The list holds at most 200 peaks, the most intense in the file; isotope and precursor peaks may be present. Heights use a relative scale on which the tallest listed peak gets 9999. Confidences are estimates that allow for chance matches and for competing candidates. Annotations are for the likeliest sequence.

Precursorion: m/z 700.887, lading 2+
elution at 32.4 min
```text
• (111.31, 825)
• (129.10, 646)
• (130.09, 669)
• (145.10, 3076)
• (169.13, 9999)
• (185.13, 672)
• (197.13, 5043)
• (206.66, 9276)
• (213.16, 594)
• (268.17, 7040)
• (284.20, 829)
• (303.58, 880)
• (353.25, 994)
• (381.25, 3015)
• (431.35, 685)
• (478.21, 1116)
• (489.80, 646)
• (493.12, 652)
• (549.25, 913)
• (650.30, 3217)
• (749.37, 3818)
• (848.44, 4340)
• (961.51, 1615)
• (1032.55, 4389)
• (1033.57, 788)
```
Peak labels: y4 at 478.21 | y5 +A at 549.25 | y6 +T at 650.30 | y7 +V at 749.37 | y8 +V at 848.44 | y9 +I at 961.51 | y10 +A at 1032.55 | y1-H2O at 129.10 | y1-NH3 at 130.09 | a2 at 145.10 | APV internal at 268.17 | VAI internal at 284.20 | PVAI internal at 381.25
Peptide: TAPVAIVVTADESK, 99%
Mods: none; Elemental formula: C61H105N15O22; Cleavages seen: 7 of 13; Protein match: NAD(P)H nitroreductase (PFDSM3638_03540, A0A5C0XP12); Measured neutral mass: 1399.759 Da; Stretches of unproven order: T1-V4, D11-K14

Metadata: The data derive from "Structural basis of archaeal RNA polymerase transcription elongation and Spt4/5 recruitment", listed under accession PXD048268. The sample under study is from Pyrococcus furiosus. Structure-function study of archaeal RNA polymerase and Spt4/5 in Pyrococcus furiosus. Affinity purification-mass spectrometry compared His-tagged RNA polymerase (rpoD-tagged strain) pulldowns with a His-tag-only control strain to identify interacting proteins, four replicates each. Sample details: material: His-tag affinity eluate from cell lysate; genotype: His-tagged rpoD (RNA polymerase subunit D); treatment: pulldown bait: His-tagged RNA polymerase; time: 12 hours growth; medium: half-strength SME with yeast extract, peptone, pyruvate; setting: 95 °C, anaerobic. Digest: trypsin. MS/MS acquired on Q Exactive HF.